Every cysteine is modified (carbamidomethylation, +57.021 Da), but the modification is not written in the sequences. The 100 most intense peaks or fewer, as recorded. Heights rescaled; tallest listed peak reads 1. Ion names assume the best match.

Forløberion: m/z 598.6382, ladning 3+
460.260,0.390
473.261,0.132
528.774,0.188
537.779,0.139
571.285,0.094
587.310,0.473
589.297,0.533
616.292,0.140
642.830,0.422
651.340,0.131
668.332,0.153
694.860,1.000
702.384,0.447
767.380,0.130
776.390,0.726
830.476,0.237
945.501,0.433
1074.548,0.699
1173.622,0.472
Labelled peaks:
460.260: y4+
589.297: y5+ +E
702.384: y6+ +I
830.476: y7+ +K
945.501: y8+ +D
473.261: y8++
1074.548: y9+ +E
537.779: y9++
1173.622: y10+ +V
587.310: y10++
651.340: y11++ +Q
694.860: y12++ +S
776.390: y13++ +Y
571.285: y5-H2O+
528.774: y9-H2O++
642.830: y11-NH3++
767.380: y13-H2O++
Putative peptide: ELYSQVEDKIEGIDR
Confidence in the match: 0.99
Chemical formula: C77H124N20O29; Precursor mass error: +4.7 ppm; Matched intensity: 96%; Bonds covered: 10 of 14; From protein: Magnesium-chelatase subunit ChlH, chloroplastic (CHLH, Q9FNB0); Location: 1367-1381; Neutral mass: 1792.893 Da; Order taken from the database: E1-L2, G12-R15

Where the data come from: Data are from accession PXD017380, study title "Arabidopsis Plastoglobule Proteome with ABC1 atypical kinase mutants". Species: Arabidopsis thaliana. The sample: strain: Col-0; time: 2.5 weeks growth; medium: soil, 16 hour photoperiod. Enzymatic digestion was performed using trypsin. The peptides were measured on Q Exactive.